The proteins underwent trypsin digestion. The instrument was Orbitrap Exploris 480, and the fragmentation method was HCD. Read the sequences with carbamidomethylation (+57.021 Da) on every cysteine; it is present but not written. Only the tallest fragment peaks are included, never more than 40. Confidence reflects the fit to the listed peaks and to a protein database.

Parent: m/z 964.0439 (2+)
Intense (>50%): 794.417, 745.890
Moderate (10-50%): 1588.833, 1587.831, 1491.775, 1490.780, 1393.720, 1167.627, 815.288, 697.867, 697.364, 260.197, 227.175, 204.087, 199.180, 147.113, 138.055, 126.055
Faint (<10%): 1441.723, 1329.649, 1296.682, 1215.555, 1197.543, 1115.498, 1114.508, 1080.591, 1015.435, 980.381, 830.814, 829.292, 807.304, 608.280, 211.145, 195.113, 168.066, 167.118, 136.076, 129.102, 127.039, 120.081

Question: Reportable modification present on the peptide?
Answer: No.

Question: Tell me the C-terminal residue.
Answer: K, that is, lysine.

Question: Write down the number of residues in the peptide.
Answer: Its length is 18 residues.

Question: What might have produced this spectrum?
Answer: LLLPPPESGSESFVTILK, probability 0.99

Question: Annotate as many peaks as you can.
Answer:
147.113	y(1)
260.197	y(2)
1080.591	y(10)
1167.627	y(11)
1393.720	y(13)
697.364	y(13)++
1490.780	y(14)
745.890	y(14)++
1587.831	y(15)
794.417	y(15)++
227.175	b(2)
129.102	y(1)-H2O
199.180	a(2)
167.118	internal-PP-CO
195.113	internal-PP
211.145	internal-LP
120.081	F immonium
697.867	y(13)++ isotope
1491.775	y(14) isotope
1588.833	y(15) isotope